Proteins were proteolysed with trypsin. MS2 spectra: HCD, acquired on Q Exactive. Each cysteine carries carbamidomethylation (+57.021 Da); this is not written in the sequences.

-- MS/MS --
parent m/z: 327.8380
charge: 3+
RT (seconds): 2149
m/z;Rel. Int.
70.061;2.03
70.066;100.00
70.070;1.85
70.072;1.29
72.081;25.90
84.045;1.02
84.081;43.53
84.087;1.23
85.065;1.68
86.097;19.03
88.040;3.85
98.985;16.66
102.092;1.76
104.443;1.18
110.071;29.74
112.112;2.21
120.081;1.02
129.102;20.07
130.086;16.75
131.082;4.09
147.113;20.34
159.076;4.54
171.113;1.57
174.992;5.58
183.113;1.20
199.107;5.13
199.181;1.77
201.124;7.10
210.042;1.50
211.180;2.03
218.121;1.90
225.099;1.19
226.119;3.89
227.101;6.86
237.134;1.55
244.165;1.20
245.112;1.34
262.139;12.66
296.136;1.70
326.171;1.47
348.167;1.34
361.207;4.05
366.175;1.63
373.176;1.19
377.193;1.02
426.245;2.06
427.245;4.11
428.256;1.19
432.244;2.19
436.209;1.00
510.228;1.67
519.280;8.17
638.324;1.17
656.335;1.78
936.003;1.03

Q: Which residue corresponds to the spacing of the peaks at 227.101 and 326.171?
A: The gap amounts to 99.070; the matching residue is valine (V) at residue mass 99.068.

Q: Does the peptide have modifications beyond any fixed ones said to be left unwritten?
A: The answer is no.

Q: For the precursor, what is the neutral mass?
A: With 1.00728 as the proton mass, (m/z − 1.00728) × 3 = 980.492 Da.

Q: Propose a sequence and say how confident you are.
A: PEVHSAVDK (prob. 99%)

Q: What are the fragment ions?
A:
* 70.066 = immonium P
* 84.081 = immonium K-NH3
* 110.071 = immonium H
* 72.081 = immonium V
* 147.113 = y1
* 129.102 = y1-H2O
* 130.086 = y1-NH3
* 262.139 = y2
* 519.280 = y5
* 227.101 = b2
* 199.107 = a2
* 159.076 = int. SA
* 131.082 = int. SA-CO
* 361.207 = y3
* 88.040 = immonium D
* 432.244 = y4
* 656.335 = y6
* 296.136 = int. HSA
* 366.175 = int. EVH
* 171.113 = int. AV
* 237.134 = int. VH
* 326.171 = b3
* 348.167 = int. EVH-H2O
* 245.112 = y2-NH3
* 225.099 = int. HS
* 638.324 = y6-H2O
* 84.045 = immonium E-H2O